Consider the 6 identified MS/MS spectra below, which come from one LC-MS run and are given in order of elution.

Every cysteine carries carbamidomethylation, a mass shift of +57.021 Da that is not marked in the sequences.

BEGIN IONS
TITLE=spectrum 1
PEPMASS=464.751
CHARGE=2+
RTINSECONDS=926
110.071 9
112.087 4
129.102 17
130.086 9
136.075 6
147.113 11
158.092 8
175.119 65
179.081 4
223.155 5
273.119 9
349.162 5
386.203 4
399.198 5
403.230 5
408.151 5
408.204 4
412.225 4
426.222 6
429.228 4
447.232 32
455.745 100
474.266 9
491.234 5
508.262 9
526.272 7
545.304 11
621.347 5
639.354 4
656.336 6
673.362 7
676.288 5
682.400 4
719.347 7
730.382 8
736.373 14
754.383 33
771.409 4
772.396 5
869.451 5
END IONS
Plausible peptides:
  [+42.0106]-RGQAALDR (secure, 99%)
Calculated mass: 927.4886 Da
Peaks accounted for:
imm. R-NH3	112.087
y1-NH3	158.092
y1	175.119
y2-NH3	273.119
y3-NH3	386.203
y3	403.230
p-H2O++	455.745
y4	474.266
b5-H2O	508.262
b5	526.272
y5	545.304
b6-H2O	621.347
b6	639.354
y6-NH3	656.336
y6	673.362
y7	730.382
b7-H2O	736.373
b7	754.383

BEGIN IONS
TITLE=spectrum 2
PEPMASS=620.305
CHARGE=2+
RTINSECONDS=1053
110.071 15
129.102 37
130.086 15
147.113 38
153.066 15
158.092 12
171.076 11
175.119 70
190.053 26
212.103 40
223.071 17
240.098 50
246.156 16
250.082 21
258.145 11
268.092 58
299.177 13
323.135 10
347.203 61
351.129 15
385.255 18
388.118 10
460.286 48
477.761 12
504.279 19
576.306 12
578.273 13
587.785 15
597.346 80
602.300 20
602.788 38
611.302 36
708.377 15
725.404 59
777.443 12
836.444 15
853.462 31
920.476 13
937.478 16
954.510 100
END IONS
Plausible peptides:
  [+42.0106]-ENTQQHITAR (secure, 99%)
Calculated mass: 1238.6004 Da
Peaks accounted for:
imm. H	110.071
y1-NH3	158.092
y1	175.119
y2	246.156
b2-H2O	268.092
y5++	299.177
y3	347.203
y4	460.286
y8++	477.761
y5	597.346
p-H2O++	611.302
y6-NH3	708.377
y6	725.404
y7	853.462
y8-NH3	937.478
y8	954.510

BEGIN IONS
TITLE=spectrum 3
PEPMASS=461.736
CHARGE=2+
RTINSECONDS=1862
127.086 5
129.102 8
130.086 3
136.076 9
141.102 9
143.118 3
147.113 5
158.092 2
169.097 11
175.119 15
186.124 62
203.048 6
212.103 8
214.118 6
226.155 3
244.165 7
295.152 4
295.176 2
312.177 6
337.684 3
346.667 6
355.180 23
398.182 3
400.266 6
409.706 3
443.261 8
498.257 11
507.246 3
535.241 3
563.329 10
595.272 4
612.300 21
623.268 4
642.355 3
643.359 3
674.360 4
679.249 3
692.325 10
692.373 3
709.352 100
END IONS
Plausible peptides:
  NVPNWHR (probable, 85%)
Calculated mass: 921.4569 Da
Peaks accounted for:
y1-NH3	158.092
y1	175.119
a2	186.124
internal PN	212.103
b2	214.118
y2-NH3	295.152
y2	312.177
y5-NH3++	346.667
y5++	355.180
internal PNW	398.182
y3	498.257
internal PNWH	535.241
y4-NH3	595.272
y4	612.300
y5-NH3	692.325
y5	709.352

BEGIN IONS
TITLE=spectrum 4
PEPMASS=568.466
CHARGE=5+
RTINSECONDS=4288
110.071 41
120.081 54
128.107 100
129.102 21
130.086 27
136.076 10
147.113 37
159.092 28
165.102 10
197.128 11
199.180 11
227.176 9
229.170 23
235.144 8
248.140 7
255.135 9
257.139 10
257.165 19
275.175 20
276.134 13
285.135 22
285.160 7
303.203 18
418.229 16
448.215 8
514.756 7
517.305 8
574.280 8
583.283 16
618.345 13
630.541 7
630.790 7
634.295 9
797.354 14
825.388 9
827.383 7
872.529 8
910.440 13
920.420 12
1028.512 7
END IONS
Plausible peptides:
  [+42.0106]-LFQFHFHWGSTNEHGSEHTVDGVK (probable, 90%)
Calculated mass: 2837.2946 Da
Peaks accounted for:
imm. H	110.071
imm. F	120.081
a1	128.107
y1-H2O	129.102
y1-NH3	130.086
y1	147.113
imm. W	159.092
internal FQ-CO	248.140
internal FH-CO	257.139
a2	275.175
internal FQ	276.134
internal FH	285.135
b2-H2O	285.160
y3	303.203
y4	418.229
y10++	514.756
y5	517.305
y11-H2O++	574.280
y11++	583.283
y6	618.345
y16++	827.383
y17++	920.420
y10	1028.512

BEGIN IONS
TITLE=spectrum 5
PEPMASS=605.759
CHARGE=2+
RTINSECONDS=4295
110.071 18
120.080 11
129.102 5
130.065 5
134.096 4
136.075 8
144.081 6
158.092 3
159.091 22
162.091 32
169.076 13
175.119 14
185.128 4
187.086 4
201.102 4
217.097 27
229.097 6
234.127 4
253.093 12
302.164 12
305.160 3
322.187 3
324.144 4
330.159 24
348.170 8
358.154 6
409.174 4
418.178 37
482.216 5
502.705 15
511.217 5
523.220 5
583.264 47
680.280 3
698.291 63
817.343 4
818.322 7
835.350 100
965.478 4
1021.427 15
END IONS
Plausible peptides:
  [+42.0106]-FWHDTCFR (secure, 99%)
Calculated mass: 1209.5026 Da
Peaks accounted for:
imm. H	110.071
imm. F	120.080
y1-NH3	158.092
imm. W	159.091
a1	162.091
y1	175.119
internal HD	253.093
y2-NH3	305.160
y2	322.187
internal WH	324.144
a2	348.170
b2-H2O	358.154
y6-H2O++	409.174
y6++	418.178
y3	482.216
y7-NH3++	502.705
y7++	511.217
y4	583.264
y5-H2O	680.280
y5	698.291
y6-H2O	817.343
y6-NH3	818.322
y6	835.350
y7	1021.427

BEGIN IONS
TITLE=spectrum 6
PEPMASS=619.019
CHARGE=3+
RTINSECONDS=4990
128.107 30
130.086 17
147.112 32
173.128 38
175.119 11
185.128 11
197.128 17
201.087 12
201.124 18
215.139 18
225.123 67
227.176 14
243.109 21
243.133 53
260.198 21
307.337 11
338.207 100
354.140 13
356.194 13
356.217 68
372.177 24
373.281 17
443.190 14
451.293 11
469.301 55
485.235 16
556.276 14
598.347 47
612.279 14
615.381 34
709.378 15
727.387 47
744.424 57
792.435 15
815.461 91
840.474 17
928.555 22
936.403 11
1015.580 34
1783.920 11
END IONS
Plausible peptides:
  [+42.0106]-LSLLEELSLAENQLLK (secure, 99%)
Calculated mass: 1854.0350 Da
Peaks accounted for:
a1	128.107
y1-NH3	130.086
y1	147.112
internal SL-CO	173.128
internal LA	185.128
internal AE	201.087
internal SL	201.124
a2	215.139
b2-H2O	225.123
internal LL	227.176
internal NQ	243.109
b2	243.133
y2	260.198
b3-H2O	338.207
internal NQL	356.194
b3	356.217
internal LEE	372.177
y3	373.281
internal AENQ	443.190
b4-H2O	451.293
b4	469.301
internal ENQL	485.235
b5	598.347
y5	615.381
b6-H2O	709.378
b6	727.387
y6	744.424
y7	815.461
b7	840.474
y8	928.555
y9	1015.580

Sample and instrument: The sample comes from Homo sapiens. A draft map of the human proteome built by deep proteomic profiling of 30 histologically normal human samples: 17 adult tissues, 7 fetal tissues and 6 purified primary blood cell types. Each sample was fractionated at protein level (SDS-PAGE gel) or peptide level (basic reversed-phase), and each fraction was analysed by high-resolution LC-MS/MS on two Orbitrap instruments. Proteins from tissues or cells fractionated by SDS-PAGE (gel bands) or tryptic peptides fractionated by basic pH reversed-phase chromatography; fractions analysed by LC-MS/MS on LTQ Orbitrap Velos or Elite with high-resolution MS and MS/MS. Recorded for this sample: clinical group: histologically normal; time: adult; material: rectum; extract: SDS-PAGE gel protein fractionation; method: gel fractionation, LTQ Orbitrap Elite; fraction: 20. The peptides result from digestion with trypsin. Peptides were fragmented with HCD.